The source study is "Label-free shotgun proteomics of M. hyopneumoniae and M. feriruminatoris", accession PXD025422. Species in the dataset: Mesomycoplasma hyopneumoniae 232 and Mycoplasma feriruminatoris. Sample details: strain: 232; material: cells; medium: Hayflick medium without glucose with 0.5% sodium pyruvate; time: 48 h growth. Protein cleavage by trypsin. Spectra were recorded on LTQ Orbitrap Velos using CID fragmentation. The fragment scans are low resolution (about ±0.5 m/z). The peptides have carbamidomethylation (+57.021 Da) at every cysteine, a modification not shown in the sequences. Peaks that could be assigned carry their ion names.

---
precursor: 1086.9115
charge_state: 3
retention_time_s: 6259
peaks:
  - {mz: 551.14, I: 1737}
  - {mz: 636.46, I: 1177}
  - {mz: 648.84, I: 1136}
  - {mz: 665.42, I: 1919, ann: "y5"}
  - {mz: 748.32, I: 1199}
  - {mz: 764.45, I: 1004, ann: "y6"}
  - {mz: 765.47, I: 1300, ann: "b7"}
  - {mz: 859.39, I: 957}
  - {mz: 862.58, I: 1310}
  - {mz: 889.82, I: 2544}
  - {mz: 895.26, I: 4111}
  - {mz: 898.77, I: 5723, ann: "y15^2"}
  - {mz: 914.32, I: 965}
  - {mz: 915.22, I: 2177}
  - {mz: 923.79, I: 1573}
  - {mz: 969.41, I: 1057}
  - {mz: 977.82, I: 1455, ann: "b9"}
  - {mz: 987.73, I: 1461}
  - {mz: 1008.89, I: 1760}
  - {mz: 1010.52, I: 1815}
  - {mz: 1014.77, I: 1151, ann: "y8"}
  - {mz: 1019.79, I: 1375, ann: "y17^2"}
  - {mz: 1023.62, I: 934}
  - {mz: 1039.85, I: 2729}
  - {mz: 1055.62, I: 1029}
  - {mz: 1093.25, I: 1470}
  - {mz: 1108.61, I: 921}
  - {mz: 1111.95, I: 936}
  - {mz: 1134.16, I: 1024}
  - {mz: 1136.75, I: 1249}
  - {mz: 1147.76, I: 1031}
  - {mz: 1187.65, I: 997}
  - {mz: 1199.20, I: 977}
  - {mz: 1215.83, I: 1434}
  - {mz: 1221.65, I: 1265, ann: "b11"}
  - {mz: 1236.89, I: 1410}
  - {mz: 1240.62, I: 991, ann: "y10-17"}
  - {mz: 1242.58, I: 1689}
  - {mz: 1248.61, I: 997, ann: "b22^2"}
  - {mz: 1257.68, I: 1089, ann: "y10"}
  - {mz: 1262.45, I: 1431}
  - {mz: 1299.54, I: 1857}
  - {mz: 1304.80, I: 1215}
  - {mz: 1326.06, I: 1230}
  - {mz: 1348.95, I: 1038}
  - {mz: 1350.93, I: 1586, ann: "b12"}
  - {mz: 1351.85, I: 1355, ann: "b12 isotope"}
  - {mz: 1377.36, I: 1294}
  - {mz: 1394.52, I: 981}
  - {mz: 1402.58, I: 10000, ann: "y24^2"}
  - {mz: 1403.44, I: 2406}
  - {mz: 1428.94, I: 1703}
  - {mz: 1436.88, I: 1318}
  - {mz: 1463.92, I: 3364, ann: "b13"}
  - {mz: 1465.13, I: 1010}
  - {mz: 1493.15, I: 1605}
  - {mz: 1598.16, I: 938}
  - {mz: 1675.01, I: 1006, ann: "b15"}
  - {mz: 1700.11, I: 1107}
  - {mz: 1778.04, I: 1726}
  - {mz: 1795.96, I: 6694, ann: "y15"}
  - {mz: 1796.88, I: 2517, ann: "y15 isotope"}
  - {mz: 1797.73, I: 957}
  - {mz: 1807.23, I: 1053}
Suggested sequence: N(+0.98)LVKPVLLVDEEIPNLDVDQHIVNFQEK, probability 0.70 or another sequence or form, probability 0.30